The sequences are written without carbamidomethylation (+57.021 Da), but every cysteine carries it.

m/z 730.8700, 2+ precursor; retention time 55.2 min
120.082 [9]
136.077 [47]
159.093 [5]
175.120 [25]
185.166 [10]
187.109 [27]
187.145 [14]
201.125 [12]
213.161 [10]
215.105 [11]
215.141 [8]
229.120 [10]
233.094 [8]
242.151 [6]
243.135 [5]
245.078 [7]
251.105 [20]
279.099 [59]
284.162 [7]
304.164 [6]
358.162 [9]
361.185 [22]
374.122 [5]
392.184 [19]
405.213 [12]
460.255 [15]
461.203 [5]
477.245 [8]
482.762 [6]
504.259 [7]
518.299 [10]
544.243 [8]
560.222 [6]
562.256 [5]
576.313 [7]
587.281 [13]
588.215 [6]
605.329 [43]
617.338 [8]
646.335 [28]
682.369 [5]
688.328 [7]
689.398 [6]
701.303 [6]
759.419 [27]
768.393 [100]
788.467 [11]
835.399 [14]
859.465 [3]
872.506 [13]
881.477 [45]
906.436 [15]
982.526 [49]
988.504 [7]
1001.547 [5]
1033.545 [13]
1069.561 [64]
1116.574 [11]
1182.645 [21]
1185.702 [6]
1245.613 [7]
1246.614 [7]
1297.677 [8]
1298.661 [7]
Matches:
#1 YDLSTLYSLTER (99%)
Share of listed intensity explained: 58% | Protein match: Toll-like receptor 2 (TLR2, O60603) | Protein positions: 326-337 | Taxon: Homo sapiens
Ions assigned: 175.120 is y1 +R | 304.164 is y2 +E | 405.213 is y3 +T | 518.299 is y4 +L | 605.329 is y5 +S | 768.393 is y6 +Y | 881.477 is y7 +L | 982.526 is y8 +T | 1069.561 is y9 +S | 1182.645 is y10 +L | 1297.677 is y11 +D | 279.099 is b2 +YD | 392.184 is b3 +L | 482.762 is y8-H2O^2 | 461.203 is b4-H2O | 562.256 is b5-H2O | 251.105 is a2 | 187.145 is TL-CO internal | 201.125 is LS internal | 215.141 is TL internal | 229.120 is DL internal | 136.077 is imm(Y)

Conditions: The sample was obtained from Homo sapiens. The experiment used HCD for fragmentation.